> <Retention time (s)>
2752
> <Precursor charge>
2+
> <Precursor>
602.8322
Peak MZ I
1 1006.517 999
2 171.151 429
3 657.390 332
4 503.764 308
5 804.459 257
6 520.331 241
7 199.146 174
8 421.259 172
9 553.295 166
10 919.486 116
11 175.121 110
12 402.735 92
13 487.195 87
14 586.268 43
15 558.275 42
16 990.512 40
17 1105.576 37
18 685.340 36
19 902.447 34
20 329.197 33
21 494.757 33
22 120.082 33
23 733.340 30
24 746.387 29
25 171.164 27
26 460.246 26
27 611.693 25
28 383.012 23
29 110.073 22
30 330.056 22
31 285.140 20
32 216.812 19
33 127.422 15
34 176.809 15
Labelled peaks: 110.073 imm. H, 120.082 imm. F, 171.151 a2, 175.121 y1, 199.146 b2, 329.197 y5++, 402.735 y6++, 421.259 y3, 460.246 y7++, 487.195 SDFH internal, 494.757 y8-H2O++, 503.764 y8++, 520.331 y4, 553.295 y9++, 657.390 y5, 685.340 b6, 804.459 y6, 902.447 y7-NH3, 919.486 y7, 1006.517 y8, 1105.576 y9
First choice: VVSDFHVFVR
Chance of being right: 0.99
PTMs: none; Theoretical neutral mass: 1203.6400 Da; Mass error: +8.1 ppm; Bonds covered: 8 of 9; Organism: Homo sapiens; Observed mass: 1203.650 Da

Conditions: Sample from Homo sapiens. Fragmented using HCD.